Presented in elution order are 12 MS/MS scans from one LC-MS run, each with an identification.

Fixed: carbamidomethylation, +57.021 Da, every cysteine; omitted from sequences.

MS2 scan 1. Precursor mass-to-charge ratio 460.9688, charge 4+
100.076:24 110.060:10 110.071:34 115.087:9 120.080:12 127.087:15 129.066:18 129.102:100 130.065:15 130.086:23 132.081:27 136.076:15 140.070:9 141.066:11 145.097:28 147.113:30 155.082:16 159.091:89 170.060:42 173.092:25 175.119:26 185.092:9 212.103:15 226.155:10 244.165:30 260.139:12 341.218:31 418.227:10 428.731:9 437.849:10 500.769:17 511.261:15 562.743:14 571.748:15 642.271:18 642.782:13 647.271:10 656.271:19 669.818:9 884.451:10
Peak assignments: {"147.113": "y1 +K", "244.165": "y2 +P", "341.218": "y3 +P", "884.451": "y8", "511.261": "y9++ +H", "669.818": "y12++ +STE", "173.092": "b2 +AT", "129.102": "y1-H2O", "130.086": "y1-NH3", "226.155": "y2-H2O", "155.082": "b2-H2O", "145.097": "a2", "110.071": "imm. H", "159.091": "imm. W"}
Hits:
1. ATWGSSTEHENRGSPPK [90%]
Error: -2.1 ppm

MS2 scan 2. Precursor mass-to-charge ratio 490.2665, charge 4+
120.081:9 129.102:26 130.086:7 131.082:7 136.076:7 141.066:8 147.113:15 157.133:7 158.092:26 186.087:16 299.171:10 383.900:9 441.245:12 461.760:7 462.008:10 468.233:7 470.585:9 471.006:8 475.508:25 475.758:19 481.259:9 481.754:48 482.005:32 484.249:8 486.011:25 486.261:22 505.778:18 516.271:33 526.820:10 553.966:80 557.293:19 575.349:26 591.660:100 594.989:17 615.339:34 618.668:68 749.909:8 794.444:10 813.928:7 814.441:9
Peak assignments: {"147.113": "y1 +K", "505.778": "y9++", "470.585": "y12+++ +RNE", "516.271": "y13+++ +H", "553.966": "y14+++ +L", "591.660": "y15+++ +I", "615.339": "y16+++ +A", "186.087": "b2 +NA", "299.171": "b3 +I", "129.102": "y1-H2O", "130.086": "y1-NH3", "158.092": "a2", "486.011": "prec-NH3++++", "486.261": "prec-NH3++++ iso1"}
Hits:
1. NAILHRNEWRPPAGAQK [90%]
Error: -1.3 ppm

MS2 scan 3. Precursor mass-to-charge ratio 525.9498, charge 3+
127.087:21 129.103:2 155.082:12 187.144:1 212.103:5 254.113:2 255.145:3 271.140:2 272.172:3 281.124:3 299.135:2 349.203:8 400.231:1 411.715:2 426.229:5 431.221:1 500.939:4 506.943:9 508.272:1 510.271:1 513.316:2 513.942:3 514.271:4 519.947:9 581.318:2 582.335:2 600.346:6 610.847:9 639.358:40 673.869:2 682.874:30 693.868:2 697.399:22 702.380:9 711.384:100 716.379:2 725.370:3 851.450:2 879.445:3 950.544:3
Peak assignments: {"272.172": "y2 +PR", "400.231": "y3 +Q", "513.316": "y4 +L", "600.346": "y5 +S", "697.399": "y6 +P", "349.203": "y6++", "950.544": "y9 +GPV", "582.335": "y11++ +GR", "610.847": "y12++ +G", "639.358": "y13++ +G", "682.874": "y14++ +S", "711.384": "y15++ +G", "506.943": "y16+++ +P", "155.082": "b2 +GP", "212.103": "b3 +G", "299.135": "b4 +S", "879.445": "b11", "255.145": "y2-NH3", "673.869": "y14-H2O++", "702.380": "y15-H2O++", "281.124": "b4-H2O", "431.221": "b11-H2O++", "127.087": "a2", "271.140": "a4", "851.450": "a11", "519.947": "prec-H2O+++"}
Hits:
1. GPGSGGGRGPVPSLQPR [99%]
Error: -0.1 ppm

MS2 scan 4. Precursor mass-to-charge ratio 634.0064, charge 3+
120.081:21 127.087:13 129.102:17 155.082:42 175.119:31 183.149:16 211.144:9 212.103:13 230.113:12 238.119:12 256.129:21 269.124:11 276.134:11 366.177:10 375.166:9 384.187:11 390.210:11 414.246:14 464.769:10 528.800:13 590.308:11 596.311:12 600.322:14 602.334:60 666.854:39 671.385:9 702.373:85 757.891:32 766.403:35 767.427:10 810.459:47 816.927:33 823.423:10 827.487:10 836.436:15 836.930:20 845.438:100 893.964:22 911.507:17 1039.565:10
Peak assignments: {"175.119": "y1 +R", "390.210": "y3 +SQ", "827.487": "y7", "414.246": "y7++", "464.769": "y8++ +T", "528.800": "y9++ +Q", "602.334": "y10++ +F", "666.854": "y11++ +E", "702.373": "y12++ +A", "766.403": "y13++ +Q", "816.927": "y14++ +T", "845.438": "y15++ +G", "893.964": "y16++ +P", "596.311": "y16+++", "211.144": "b2 +IP", "600.322": "y5-NH3", "810.459": "y7-NH3", "911.507": "y8-NH3", "1039.565": "y9-NH3", "757.891": "y13-NH3++", "836.436": "y15-H2O++", "836.930": "y15-NH3++", "183.149": "a2", "127.087": "int PG-CO", "155.082": "int PG", "212.103": "int TQ-H2O", "230.113": "int TQ", "238.119": "int PGT-H2O", "256.129": "int PGT", "276.134": "int FQ", "384.187": "int PGTQ", "120.081": "imm. F"}
Hits:
1. IPGTQAEFQTPIARSQR [99%]
Error: +0.6 ppm

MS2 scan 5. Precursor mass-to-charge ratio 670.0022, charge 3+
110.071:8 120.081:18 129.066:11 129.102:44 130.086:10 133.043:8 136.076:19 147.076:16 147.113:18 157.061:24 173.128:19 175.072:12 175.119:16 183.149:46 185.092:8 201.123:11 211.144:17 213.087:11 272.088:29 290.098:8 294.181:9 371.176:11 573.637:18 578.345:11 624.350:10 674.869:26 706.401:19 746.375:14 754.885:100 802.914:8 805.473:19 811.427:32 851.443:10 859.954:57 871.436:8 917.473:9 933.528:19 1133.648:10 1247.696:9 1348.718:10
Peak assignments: {"147.113": "y1 +K", "294.181": "y2 +F", "578.345": "y4 +RQ", "706.401": "y5 +Q", "805.473": "y6 +V", "933.528": "y7 +Q", "1133.648": "y9 +SL", "1247.696": "y10 +N", "624.350": "y10++", "1348.718": "y11 +T", "674.869": "y11++", "754.885": "y12++ +C", "811.427": "y13++ +I", "859.954": "y14++ +P", "573.637": "y14+++", "917.473": "y15++ +D", "175.072": "b2 +SS", "290.098": "b3 +D", "129.102": "y1-H2O", "130.086": "y1-NH3", "746.375": "y12-NH3++", "802.914": "y13-NH3++", "851.443": "y14-NH3++", "157.061": "b2-H2O", "272.088": "b3-H2O", "147.076": "a2", "173.128": "int SL-CO", "183.149": "int PI-CO", "185.092": "int DP-CO", "201.123": "int SL", "211.144": "int PI", "213.087": "int DP", "371.176": "int PIC", "120.081": "imm. F", "133.043": "imm. C(cam)"}
Hits:
1. SSDPICTNSLQVQRQFK [99%]
Error: +0.2 ppm

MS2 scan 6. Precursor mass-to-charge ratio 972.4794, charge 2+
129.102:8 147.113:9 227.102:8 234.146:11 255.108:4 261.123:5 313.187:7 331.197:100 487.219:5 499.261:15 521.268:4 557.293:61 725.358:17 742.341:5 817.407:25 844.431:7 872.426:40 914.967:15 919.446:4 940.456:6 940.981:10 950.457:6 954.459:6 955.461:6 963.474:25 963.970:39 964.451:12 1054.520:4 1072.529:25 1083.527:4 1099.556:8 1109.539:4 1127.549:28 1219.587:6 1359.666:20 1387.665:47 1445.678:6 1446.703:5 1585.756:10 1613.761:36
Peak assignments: {"147.113": "y1 +K", "234.146": "y2 +S", "331.197": "y3 +P", "557.293": "y5 +PE", "817.407": "y7 +PY", "1072.529": "y10 +PGT", "914.967": "y16++", "499.261": "b4", "725.358": "b6 +PE", "872.426": "b7 +F", "1127.549": "b10 +PGT", "1387.665": "b12 +PY", "1613.761": "b14 +PE", "129.102": "y1-H2O", "313.187": "y3-H2O", "1054.520": "y10-H2O", "255.108": "b2-NH3", "1109.539": "b10-H2O", "844.431": "a7", "1099.556": "a10", "1359.666": "a12", "1585.756": "a14", "963.474": "prec-H2O++", "963.970": "prec-NH3++", "227.102": "int PE", "261.123": "int PY", "487.219": "int PYPE"}
Hits:
1. DRLNPEFPGTPYPEPSK [99%]
Error: +0.9 ppm

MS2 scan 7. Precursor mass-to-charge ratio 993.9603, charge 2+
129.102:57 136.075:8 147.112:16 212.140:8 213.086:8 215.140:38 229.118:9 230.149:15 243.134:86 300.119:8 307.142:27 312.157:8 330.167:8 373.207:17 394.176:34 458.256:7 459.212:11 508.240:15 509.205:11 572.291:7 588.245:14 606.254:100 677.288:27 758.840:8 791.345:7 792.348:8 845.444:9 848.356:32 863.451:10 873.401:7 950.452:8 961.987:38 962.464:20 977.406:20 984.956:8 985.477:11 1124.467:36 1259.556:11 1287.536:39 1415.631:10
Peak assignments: {"147.112": "y1 +K", "307.142": "y2 +C", "394.176": "y3 +S", "509.205": "y4 +D", "606.254": "y5 +P", "677.288": "y6 +A", "791.345": "y7 +N", "848.356": "y8 +G", "977.406": "y9 +E", "1124.467": "y10 +F", "1287.536": "y11 +Y", "1415.631": "y12 +K", "758.840": "y13++ +T", "243.134": "b2 +IE", "572.291": "b5 +IDT", "863.451": "b7 +KY", "129.102": "y1-H2O", "588.245": "y5-H2O", "845.444": "b7-H2O", "215.140": "a2", "984.956": "prec-H2O++", "212.140": "int TK-H2O", "213.086": "int PD", "229.118": "int ID", "230.149": "int TK", "300.119": "int PDS", "312.157": "int IDT-H2O", "330.167": "int IDT", "459.212": "int EIDT", "508.240": "int DTKY", "136.075": "imm. Y"}
Hits:
1. IEIDTKYFEGNAPDSCK [99%]
Error: +1.0 ppm

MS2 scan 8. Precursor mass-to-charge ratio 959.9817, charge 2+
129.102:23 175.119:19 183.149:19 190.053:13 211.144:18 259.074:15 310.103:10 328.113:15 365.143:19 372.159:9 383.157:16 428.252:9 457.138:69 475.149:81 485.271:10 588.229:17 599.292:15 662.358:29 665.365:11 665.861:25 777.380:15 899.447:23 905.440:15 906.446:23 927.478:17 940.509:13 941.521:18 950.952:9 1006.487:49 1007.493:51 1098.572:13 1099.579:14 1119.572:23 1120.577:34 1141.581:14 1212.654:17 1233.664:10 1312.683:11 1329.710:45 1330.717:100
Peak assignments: {"175.119": "y1 +R", "662.358": "y6", "777.380": "y7 +D", "905.440": "y8 +Q", "1006.487": "y9 +T", "1119.572": "y10 +L", "1329.710": "y12 +PL", "665.365": "y12++", "1312.683": "y12-NH3", "328.113": "b3-H2O", "1007.493": "y9 iso1"}
Hits:
1. EESMLPLLTQDSNSKAR [90%]
Error: +1.2 ppm

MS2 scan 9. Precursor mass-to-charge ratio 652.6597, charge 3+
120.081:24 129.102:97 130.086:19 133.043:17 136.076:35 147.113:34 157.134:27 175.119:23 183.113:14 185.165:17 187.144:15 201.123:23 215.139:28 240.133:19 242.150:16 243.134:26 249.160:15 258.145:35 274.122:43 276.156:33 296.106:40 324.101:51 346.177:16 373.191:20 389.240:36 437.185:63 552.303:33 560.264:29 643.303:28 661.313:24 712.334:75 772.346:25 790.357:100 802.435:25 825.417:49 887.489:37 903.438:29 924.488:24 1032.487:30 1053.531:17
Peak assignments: {"147.113": "y1 +K", "276.156": "y2 +E", "389.240": "y3 +I", "552.303": "y4 +Y", "712.334": "y5 +C", "825.417": "y6 +I", "924.488": "y7 +V", "1053.531": "y8 +E", "560.264": "b6", "661.313": "b7 +T", "790.357": "b8 +E", "903.438": "b9 +I", "1032.487": "b10 +E", "129.102": "y1-H2O", "130.086": "y1-NH3", "258.145": "y2-H2O", "183.113": "b2-NH3", "240.133": "b3-NH3", "120.081": "b3-H2O++", "643.303": "b7-H2O", "772.346": "b8-H2O", "215.139": "int EI-CO", "243.134": "int EI", "274.122": "int IC", "296.106": "int CY-CO", "324.101": "int CY", "373.191": "int VIC", "437.185": "int ICY", "133.043": "imm. C(cam)", "136.076": "imm. Y"}
Hits:
1. KAGSSETEIEVICYIEK [99%]
Error: +0.8 ppm

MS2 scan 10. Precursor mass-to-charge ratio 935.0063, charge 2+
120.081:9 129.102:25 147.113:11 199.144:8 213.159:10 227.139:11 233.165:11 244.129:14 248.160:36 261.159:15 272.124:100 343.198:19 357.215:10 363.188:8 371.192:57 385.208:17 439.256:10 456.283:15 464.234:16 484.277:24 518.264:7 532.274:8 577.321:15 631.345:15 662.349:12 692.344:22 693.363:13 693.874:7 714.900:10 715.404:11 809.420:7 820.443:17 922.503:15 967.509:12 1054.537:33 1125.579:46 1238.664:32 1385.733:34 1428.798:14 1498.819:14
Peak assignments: {"147.113": "y1 +K", "248.160": "y2 +T", "363.188": "y3 +D", "464.234": "y4 +T", "577.321": "y5 +I", "692.344": "y6 +D", "820.443": "y7 +K", "967.509": "y8 +F", "1054.537": "y9 +S", "1125.579": "y10 +A", "1238.664": "y11 +L", "1385.733": "y12 +F", "693.363": "y12++", "1498.819": "y13 +L", "272.124": "b3 +GDV", "371.192": "b4 +V", "484.277": "b5 +L", "631.345": "b6 +F", "129.102": "y1-H2O", "244.129": "a3", "343.198": "a4", "456.283": "a5", "199.144": "int VV", "213.159": "int VL", "233.165": "int LF-CO", "261.159": "int LF", "357.215": "int KDI", "120.081": "imm. F"}
Hits:
1. GDVVLFLASFKDITDTK [99%]
Error: +2.6 ppm

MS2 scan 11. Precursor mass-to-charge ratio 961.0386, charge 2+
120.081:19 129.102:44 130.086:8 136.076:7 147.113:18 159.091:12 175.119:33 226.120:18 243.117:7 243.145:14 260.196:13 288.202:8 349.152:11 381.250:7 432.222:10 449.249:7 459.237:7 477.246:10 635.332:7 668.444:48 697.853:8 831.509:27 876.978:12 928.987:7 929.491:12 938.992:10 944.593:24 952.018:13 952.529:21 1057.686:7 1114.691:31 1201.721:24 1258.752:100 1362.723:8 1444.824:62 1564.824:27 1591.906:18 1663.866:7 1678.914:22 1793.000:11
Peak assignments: {"175.119": "y1 +R", "288.202": "y2 +L", "668.444": "y6", "831.509": "y7 +Y", "944.593": "y8 +L", "1057.686": "y9 +L", "1114.691": "y10 +G", "1201.721": "y11 +S", "1258.752": "y12 +G", "1444.824": "y13 +W", "1591.906": "y14 +F", "1678.914": "y15 +S", "1793.000": "y16 +N", "243.145": "b2 +KN", "477.246": "b4 +SF", "226.120": "b2-NH3", "459.237": "b4-H2O", "449.249": "a4", "952.529": "prec-NH3++", "349.152": "int NSF", "381.250": "int PVAL", "120.081": "imm. F", "136.076": "imm. Y", "159.091": "imm. W"}
Hits:
1. KNSFWGSGLLYPVALLR [99%]
Error: +0.3 ppm

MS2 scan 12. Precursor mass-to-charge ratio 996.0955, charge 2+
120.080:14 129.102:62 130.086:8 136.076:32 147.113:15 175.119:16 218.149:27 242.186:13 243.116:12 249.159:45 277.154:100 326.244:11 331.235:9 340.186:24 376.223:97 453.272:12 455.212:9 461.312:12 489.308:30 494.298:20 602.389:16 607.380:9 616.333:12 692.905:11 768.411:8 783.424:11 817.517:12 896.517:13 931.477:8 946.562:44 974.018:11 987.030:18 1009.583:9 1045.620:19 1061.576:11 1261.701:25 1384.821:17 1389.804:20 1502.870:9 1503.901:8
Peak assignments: {"147.113": "y1 +K", "218.149": "y2 +A", "331.235": "y3 +I", "494.298": "y4 +Y", "607.380": "y5 +I", "946.562": "y8 +PLE", "1061.576": "y9 +D", "1261.701": "y11 +SL", "1389.804": "y12 +K", "1502.870": "y13 +L", "277.154": "b2 +LY", "376.223": "b3 +V", "489.308": "b4 +L", "602.389": "b5 +L", "817.517": "b7 +KS", "1045.620": "b9 +LD", "1384.821": "b12 +PLE", "692.905": "b12++", "129.102": "y1-H2O", "130.086": "y1-NH3", "249.159": "a2", "461.312": "a4", "242.186": "int LK", "326.244": "int VLL", "340.186": "int PLE", "453.272": "int PLEI", "455.212": "int DPLE", "616.333": "int PLEIY", "136.076": "imm. Y"}
Hits:
1. LYVLLKSLDPLEIYIAK [99%]
Error: +0.5 ppm

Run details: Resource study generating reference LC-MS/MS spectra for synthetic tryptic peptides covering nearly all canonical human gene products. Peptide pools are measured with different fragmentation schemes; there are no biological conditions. Conditions of this sample: run type: standard. How were the ions fragmented? By HCD. Origin: chemical peptide synthesis.